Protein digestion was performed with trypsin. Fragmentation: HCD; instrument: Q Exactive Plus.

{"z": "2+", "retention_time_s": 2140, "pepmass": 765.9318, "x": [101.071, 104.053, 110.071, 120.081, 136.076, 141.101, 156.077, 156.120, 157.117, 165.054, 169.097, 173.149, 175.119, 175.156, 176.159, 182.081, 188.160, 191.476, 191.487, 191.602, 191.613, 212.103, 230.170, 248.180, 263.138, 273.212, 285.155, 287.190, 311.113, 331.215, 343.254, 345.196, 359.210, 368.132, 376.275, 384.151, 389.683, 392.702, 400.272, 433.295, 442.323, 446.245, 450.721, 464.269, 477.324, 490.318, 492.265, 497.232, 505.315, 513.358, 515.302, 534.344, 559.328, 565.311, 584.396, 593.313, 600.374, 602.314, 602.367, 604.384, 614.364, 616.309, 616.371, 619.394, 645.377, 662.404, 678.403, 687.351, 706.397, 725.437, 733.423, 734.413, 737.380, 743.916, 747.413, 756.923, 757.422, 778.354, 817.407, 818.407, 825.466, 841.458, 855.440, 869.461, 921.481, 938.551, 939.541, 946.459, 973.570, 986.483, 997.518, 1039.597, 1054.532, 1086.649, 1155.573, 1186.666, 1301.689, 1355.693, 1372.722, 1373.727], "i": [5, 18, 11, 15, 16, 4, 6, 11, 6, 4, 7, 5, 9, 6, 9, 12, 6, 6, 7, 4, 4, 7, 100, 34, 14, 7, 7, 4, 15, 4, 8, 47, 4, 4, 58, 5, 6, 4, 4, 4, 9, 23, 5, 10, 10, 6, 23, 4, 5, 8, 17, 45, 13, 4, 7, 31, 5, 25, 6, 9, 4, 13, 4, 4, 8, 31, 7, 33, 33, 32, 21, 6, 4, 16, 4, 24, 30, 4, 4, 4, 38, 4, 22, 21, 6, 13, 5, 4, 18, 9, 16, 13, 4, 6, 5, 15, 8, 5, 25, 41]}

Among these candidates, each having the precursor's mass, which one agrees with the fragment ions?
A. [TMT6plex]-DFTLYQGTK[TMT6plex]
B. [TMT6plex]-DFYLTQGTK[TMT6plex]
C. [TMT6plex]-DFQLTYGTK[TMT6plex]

A ([TMT6plex]-DFTLYQGTK[TMT6plex]).

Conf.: 0.99
Peak assignments: 101.071 = imm Q | 120.081 = imm F | 136.076 = imm Y | 230.170 = tag ion | 345.196 = b1 | 376.275 = y1 | 464.269 = a2 | 477.324 = y2 | 492.265 = b2 | 534.344 = y3 | 593.313 = b3 | 645.377 = y4-NH3 | 662.404 = y4 | 678.403 = a4 | 706.397 = b4 | 756.923 = prec-H2O++ | 757.422 = prec-NH3++ | 825.466 = y5 | 869.461 = b5 | 938.551 = y6 | 997.518 = b6 | 1039.597 = y7 | 1054.532 = b7 | 1186.666 = y8